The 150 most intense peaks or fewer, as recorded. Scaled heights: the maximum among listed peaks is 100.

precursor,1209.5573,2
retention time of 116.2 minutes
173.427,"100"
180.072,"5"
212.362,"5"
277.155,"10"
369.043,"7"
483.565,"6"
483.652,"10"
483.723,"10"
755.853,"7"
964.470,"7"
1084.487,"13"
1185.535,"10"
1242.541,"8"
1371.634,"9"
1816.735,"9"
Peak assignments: 277.155: b2 | 1242.541: y11 | 964.470: y9
Best candidate: YLINVDGSDAGAYDGTVTSGWEK
Assignment confidence: weak
Runners-up: none in contention
Precursor neutral mass: 2417.100 Da

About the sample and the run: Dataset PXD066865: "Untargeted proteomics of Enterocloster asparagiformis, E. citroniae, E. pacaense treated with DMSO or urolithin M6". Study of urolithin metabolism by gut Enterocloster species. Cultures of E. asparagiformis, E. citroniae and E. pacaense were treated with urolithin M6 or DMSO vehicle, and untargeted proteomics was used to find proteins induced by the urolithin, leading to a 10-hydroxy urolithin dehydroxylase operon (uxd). Recorded for this sample: material: cell lysate; treatment: vehicle (DMSO); time: 4 h. Protein cleavage by trypsin. Measurements were performed with Orbitrap Fusion as the instrument.